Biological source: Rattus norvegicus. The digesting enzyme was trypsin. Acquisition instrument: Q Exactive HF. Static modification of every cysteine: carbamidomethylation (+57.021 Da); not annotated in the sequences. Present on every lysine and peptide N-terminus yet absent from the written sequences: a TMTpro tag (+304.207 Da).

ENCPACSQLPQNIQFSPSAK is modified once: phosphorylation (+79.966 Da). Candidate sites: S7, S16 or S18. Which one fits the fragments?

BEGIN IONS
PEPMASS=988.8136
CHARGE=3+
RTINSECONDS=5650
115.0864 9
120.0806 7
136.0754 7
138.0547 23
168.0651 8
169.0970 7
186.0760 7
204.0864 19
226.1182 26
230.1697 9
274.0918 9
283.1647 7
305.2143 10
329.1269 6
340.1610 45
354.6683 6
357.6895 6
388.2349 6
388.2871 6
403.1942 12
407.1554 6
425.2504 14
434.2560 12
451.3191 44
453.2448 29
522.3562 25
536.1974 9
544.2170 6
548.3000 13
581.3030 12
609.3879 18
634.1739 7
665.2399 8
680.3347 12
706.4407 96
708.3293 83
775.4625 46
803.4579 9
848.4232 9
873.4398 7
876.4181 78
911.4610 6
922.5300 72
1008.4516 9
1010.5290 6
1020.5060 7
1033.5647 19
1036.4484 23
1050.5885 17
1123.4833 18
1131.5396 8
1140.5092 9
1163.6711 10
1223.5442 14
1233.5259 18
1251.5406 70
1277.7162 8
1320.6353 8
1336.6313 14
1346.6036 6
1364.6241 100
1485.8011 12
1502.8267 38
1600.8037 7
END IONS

ENCPACSQLPQNIQFS[Phospho]PSAK, with S16 as the site. A modification at S16 accounts for y3 at 609.3879 and y4 at 706.4407, whereas one at S18 does not. The ion evidence from b7 at 1123.4833, b8 at 1251.5406 and b9 at 1364.6241 matches a modified S16 and not a modification on S7.

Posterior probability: 0.99
Peaks accounted for: 120.0806 [F immonium] | 169.0970 [int. PA] | 226.1182 [int. PQ] | 305.2143 [cleaved tag] | 329.1269 [int. CPA] | 340.1610 [int. PQN] | 388.2349 [y5-H3PO4++] | 434.2560 [b1] | 451.3191 [y1] | 453.2448 [int. LPQN] | 522.3562 [y2] | 544.2170 [int. PACSQ] | 548.3000 [b2] | 581.3030 [int. PQNIQ] | 609.3879 [y3] | 680.3347 [a3] | 706.4407 [y4] | 708.3293 [b3] | 775.4625 [y5-H3PO4] | 848.4232 [a5] | 873.4398 [y5] | 876.4181 [b5] | 922.5300 [y6-H3PO4] | 1008.4516 [a6] | 1020.5060 [y6] | 1036.4484 [b6] | 1050.5885 [y7-H3PO4] | 1123.4833 [b7] | 1131.5396 [y7-NH3] | 1163.6711 [y8-H3PO4] | 1223.5442 [a8] | 1233.5259 [b8-H2O] | 1251.5406 [b8] | 1277.7162 [y9-H3PO4] | 1336.6313 [a9] | 1346.6036 [b9-H2O] | 1364.6241 [b9] | 1502.8267 [y11-H3PO4] | 1600.8037 [y11]